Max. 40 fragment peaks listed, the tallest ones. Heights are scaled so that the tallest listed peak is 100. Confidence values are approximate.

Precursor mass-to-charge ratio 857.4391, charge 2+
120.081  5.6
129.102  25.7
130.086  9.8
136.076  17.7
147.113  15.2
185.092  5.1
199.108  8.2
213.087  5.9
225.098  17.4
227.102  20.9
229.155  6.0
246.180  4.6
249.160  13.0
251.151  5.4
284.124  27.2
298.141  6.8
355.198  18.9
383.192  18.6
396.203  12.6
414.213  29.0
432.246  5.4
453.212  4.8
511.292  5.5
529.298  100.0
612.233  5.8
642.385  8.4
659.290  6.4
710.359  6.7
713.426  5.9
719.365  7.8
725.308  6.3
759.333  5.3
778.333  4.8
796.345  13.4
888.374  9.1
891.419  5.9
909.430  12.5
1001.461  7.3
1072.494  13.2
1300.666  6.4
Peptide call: YIHSEEELAIPEGVK
Est. probability: 0.99
Precursor mass error: +0.9 ppm; Matched intensity: 80%; Backbone bonds with an ion: 10 of 14; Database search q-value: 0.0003; Precursor neutral mass: 1712.864 Da
Labelled peaks:
y1-H2O	129.102
y1-NH3	130.086
Y immonium	136.076
y1	147.113
int PE-CO	199.108
int HS	225.098
int PE	227.102
y2-NH3	229.155
y2	246.180
a2	249.160
int IH	251.151
int PEG	284.124
int PEGV	383.192
b3-H2O	396.203
b3	414.213
y4	432.246
y5-H2O	511.292
y5	529.298
y6	642.385
y13-H2O++	710.359
y7	713.426
y13++	719.365
b6	759.333
b7	888.374
b8	1001.461
b9	1072.494
y12	1300.666

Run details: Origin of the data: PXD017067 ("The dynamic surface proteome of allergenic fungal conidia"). Proteolysis was carried out with trypsin. Acquisition was done on Q Exactive.